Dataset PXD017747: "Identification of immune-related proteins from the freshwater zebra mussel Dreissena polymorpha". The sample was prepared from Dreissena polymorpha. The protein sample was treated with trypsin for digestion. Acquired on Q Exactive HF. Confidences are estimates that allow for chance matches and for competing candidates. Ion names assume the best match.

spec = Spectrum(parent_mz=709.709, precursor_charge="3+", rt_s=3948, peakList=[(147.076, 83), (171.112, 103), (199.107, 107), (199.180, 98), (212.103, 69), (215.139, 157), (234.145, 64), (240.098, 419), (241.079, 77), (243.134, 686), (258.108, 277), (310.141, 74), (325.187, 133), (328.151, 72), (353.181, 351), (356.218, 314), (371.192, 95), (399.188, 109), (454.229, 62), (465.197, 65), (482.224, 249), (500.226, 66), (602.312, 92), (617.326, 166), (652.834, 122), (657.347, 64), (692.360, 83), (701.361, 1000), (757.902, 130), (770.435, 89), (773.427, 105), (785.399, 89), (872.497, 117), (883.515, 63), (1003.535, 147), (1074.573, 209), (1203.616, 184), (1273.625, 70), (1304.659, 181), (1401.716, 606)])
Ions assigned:
m/z 234.145: y2 +SK
m/z 617.326: y6
m/z 773.427: y7 +R
m/z 872.497: y8 +V
m/z 1003.535: y9 +M
m/z 1074.573: y10 +A
m/z 1203.616: y11 +E
m/z 602.312: y11++
m/z 1304.659: y12 +T
m/z 652.834: y12++
m/z 1401.716: y13 +P
m/z 701.361: y13++
m/z 757.902: y14++ +I
m/z 258.108: b2 +EQ
m/z 371.192: b3 +L
m/z 692.360: y13-H2O++
m/z 240.098: b2-H2O
m/z 241.079: b2-NH3
m/z 353.181: b3-H2O
m/z 482.224: b4-H2O
m/z 171.112: int(PT-CO)
m/z 199.107: int(PT)
m/z 215.139: int(LE-CO)
m/z 243.134: int(LE)
m/z 310.141: int(PTE-H2O)
m/z 328.151: int(PTE)
m/z 356.218: int(LEL)
m/z 399.188: int(PTEA)
Sequence: EQLELIPTEAMVRPGQTSK
Match probability: 99%
Runners-up: none in contention
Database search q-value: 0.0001